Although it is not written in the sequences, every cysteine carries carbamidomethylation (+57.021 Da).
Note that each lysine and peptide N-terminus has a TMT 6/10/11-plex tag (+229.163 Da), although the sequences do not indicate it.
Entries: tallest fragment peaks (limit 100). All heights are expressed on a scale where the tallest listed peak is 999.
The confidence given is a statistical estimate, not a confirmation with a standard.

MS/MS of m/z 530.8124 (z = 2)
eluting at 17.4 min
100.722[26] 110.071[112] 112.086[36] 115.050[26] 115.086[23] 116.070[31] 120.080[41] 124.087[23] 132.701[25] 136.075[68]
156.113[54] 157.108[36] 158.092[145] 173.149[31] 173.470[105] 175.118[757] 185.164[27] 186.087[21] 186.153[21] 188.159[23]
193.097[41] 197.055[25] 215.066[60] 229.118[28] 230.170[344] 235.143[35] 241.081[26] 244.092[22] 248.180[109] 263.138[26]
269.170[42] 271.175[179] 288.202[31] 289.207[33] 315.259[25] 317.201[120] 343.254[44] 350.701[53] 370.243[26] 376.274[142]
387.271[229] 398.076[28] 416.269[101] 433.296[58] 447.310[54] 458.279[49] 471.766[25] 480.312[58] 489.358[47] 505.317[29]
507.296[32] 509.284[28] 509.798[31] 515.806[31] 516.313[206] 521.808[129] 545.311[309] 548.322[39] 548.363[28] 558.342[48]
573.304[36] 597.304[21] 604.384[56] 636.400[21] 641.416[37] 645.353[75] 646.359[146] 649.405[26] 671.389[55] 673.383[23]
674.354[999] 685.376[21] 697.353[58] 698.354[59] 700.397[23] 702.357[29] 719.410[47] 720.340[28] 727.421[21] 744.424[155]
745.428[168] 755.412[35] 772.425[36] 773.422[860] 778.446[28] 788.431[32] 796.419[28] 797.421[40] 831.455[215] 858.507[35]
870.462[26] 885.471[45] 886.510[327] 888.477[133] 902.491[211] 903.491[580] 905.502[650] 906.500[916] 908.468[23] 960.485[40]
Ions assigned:
immonium R-17: 112.086
y1-18: 157.108
y1-17: 158.092
y1: 175.118
VE internal: 229.118
cleaved tag: 230.170
y2-17: 271.175
y2: 288.202
a1: 289.207
b1: 317.201
y3-17: 370.243
y3: 387.271
b2: 416.269
y4: 516.313
parent-18^2: 521.808
b3: 545.311
y5: 645.353
a4: 646.359
b4: 674.354
y6: 744.424
a5: 745.428
b5-18: 755.412
b5: 773.422
a6: 858.507
b6: 886.510
Proposed peptides: {"SVEEVLR": "firm, 99%"}
Molecular formula: C43[13C]4H82N11[15N]O15
Backbone bonds with an ion: 6 of 6
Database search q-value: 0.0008
Protein match: MICOS complex subunit MIC12 (CTHT_0051960, G0SDJ0)
Organism: Chaetomium thermophilum
Precursor neutral mass: 1059.610 Da
Residues the ladder does not order: none

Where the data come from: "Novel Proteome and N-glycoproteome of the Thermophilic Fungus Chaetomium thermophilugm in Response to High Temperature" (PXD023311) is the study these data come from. Sampled organism(s): Thermochaetoides thermophila. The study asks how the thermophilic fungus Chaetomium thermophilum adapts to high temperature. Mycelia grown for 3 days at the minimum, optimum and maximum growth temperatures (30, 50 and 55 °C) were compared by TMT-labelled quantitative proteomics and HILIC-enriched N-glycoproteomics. Recorded for this sample: strain: CGMCC 3.17990; material: mycelium; medium: CCM medium; time: 3 days growth; temperature: 30, 50 and 55 °C mixed in one TMT set; fraction: 12. Protein cleavage by trypsin. Instrument = Q Exactive Plus; fragmentation = HCD.